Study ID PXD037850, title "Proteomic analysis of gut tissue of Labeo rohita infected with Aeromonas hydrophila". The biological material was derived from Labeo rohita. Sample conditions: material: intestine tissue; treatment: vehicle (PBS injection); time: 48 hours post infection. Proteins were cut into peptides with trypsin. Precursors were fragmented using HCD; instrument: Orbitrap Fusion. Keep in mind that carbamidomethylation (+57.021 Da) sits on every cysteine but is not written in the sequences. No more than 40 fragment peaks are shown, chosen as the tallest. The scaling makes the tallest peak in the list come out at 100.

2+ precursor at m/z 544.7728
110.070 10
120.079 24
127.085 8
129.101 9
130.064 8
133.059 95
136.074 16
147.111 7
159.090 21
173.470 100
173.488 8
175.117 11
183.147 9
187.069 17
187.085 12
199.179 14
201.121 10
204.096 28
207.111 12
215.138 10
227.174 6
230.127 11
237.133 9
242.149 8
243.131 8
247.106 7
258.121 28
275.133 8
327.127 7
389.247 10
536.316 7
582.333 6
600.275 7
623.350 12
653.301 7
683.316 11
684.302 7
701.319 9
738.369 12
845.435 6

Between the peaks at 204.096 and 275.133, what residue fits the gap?
A difference of 71.037 is observed; it matches alanine (A), residue mass 71.037.

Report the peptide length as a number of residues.
Residue count: 10.

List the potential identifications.
AWVDQTIAAN
How sure: firm
Competing matches: n/a

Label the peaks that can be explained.
133.059	y1
159.090	imm(W)
187.069	y2-17
204.096	y2
230.127	a2
258.121	b2
275.133	y3
600.275	b5
683.316	b6-18
701.319	b6

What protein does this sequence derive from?
chymotrypsin (H4Q32_001478, A0ABQ8MI84), residues 502 to 511 (shared; other genes: 3).

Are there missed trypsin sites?
There are none.

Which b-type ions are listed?
b2, b5 and b6.